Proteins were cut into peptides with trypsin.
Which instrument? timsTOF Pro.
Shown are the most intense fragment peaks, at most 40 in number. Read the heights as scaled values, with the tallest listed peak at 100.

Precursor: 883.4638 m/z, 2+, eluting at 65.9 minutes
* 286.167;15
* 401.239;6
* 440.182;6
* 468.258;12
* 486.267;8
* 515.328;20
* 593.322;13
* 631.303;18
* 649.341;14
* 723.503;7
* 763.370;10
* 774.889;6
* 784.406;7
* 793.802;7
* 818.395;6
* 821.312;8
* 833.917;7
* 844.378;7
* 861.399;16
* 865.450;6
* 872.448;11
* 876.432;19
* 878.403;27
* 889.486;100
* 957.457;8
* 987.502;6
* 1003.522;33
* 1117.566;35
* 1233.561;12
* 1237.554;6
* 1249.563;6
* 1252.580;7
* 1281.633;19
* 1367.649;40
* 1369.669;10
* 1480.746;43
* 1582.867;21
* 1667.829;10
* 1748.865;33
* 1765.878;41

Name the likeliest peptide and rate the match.
VWLSYNNPNYLVQR
How sure: high

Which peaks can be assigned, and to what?
- 468.258: b4-H2O+
- 486.267: b4+
- 515.328: y4+
- 649.341: b5+
- 763.370: b6+
- 833.917: y13++
- 872.448: y7-NH3+
- 889.486: y7+
- 957.457: b8-NH3+
- 1003.522: y8+
- 1117.566: y9+
- 1233.561: b10-H2O+
- 1367.649: y11+
- 1480.746: y12+

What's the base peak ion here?
m/z 889.486 = y7+; the last 7 residues (PNYLVQR), charge 1+.